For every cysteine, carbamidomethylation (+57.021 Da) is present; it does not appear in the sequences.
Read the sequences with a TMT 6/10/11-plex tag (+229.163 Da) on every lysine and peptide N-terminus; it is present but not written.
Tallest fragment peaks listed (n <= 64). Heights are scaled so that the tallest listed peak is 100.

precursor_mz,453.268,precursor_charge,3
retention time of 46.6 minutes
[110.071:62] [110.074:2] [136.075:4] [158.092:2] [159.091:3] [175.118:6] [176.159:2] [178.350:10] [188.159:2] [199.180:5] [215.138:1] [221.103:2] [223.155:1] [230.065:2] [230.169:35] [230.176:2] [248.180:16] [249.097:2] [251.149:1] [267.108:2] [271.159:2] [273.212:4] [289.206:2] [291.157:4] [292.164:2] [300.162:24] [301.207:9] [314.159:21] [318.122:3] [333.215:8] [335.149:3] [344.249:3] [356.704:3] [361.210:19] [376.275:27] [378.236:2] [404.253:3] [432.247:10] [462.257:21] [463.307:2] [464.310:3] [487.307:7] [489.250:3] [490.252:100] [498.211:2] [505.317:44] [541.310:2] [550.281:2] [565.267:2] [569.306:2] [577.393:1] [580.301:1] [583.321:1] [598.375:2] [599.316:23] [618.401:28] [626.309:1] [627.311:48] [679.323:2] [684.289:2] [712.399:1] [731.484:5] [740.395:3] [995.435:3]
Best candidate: MEHLIEK - 99%
PTMs: only the fixed ones | Molecular formula: C55[13C]8H106N12[15N]2O16S | Precursor neutral mass: 1356.782 Da | Order not fixed by the main ion series: none
Fragment matches: 490.252 is b2, 110.071 is H immonium, 627.311 is b3, 505.317 is y2, 230.169 is intact tag, 618.401 is y3, 376.275 is y1, 599.316 is a3, 314.159 is b3(2+), 462.257 is a2, 361.210 is b1, 333.215 is a1, 487.307 is y2-H2O, 731.484 is y4, 740.395 is b4, 249.097 is int. EH-H2O, 267.108 is int. EH, 251.149 is int. HL, 223.155 is int. HL-CO, 712.399 is a4

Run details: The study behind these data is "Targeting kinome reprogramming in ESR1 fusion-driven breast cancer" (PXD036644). Organisms in this study: Homo sapiens and Mus musculus. The study profiles proteome, phosphoproteome and enriched kinome of estrogen receptor-positive breast cancer patient-derived xenograft tumors, including ESR1 fusion-driven models, to find kinase reprogramming that could be targeted. Tumors were compared in multiplexed TMT experiments with deep fractionation and by targeted kinobead assays. The digestion used trypsin. Spectra from LTQ Orbitrap, fragmentation method HCD.